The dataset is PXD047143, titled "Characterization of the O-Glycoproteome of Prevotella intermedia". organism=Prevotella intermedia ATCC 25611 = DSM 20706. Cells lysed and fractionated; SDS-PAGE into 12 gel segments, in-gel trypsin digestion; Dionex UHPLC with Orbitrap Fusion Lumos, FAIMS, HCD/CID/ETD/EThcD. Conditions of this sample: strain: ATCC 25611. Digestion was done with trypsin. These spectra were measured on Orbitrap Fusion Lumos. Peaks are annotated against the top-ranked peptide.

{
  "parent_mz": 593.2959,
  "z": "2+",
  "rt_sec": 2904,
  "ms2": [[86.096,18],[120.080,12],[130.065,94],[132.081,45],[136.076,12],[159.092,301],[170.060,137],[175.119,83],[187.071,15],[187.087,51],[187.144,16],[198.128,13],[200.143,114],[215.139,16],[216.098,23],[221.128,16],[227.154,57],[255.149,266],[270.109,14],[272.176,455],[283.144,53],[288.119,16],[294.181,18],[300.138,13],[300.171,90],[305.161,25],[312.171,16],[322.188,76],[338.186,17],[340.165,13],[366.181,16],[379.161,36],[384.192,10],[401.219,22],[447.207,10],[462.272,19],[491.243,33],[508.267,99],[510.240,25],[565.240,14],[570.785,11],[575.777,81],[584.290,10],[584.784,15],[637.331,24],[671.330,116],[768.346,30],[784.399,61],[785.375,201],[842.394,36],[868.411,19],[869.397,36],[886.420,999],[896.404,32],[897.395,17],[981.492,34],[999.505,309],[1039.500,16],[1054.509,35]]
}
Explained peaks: y1+ +R 175.119, y2+ +F 322.188, y3+ +W 508.267, y4+ +Y 671.330, y5+ +N 785.375, y6+ +T 886.420, y7+ +L 999.505, b2+ +WL 300.171, b3+ +T 401.219, y2-NH3+ 305.161, y3-NH3+ 491.243, y5-NH3+ 768.346, y6-H2O+ 868.411, y6-NH3+ 869.397, y7-H2O+ 981.492, a2+ 272.176, prec-H2O++ 584.290, prec-NH3++ 584.784, int. LT-CO 187.144, int. LT 215.139, int. TN 216.098, int. TNY 379.161, int. TNYW 565.240, imm. L/I 86.096, imm. F 120.080, imm. Y 136.076, imm. W 159.092
Sequence: WLTNYWFR
Est. probability: 50%
Other contenders: WITNYWFR (50%)
I/L variants: identical fragment masses.
Observed mass: 1184.577 Da